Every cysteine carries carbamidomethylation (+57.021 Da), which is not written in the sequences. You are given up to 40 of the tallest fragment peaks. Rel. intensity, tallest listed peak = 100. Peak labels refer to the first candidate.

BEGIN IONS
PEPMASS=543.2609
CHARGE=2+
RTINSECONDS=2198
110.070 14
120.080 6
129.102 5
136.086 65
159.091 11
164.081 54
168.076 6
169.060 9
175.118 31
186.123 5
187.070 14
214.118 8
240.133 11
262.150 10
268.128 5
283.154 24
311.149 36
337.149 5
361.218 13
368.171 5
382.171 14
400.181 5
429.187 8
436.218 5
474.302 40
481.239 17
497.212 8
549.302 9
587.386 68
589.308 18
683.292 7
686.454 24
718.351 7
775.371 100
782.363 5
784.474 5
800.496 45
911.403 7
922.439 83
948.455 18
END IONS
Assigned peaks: {"175.118": "y1", "589.308": "y4", "718.351": "y5", "775.371": "y6", "922.439": "y7", "164.081": "b1", "311.149": "b2", "368.171": "b3", "497.212": "b4", "683.292": "b5", "782.363": "b6", "911.403": "b7", "136.086": "a1", "283.154": "a2", "169.060": "GE-18 internal", "187.070": "GE internal", "110.070": "imm(H)", "120.080": "imm(F)", "159.091": "imm(W)"}
Matches:
* [Delta:H(2)C(2)]-HFGEWVER - 75%
* anything else - 25%

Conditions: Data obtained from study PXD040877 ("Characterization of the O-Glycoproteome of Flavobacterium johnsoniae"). The sample was prepared from Flavobacterium johnsoniae UW101. The digest was prepared with trypsin. Instrument for these spectra: Orbitrap Fusion Lumos.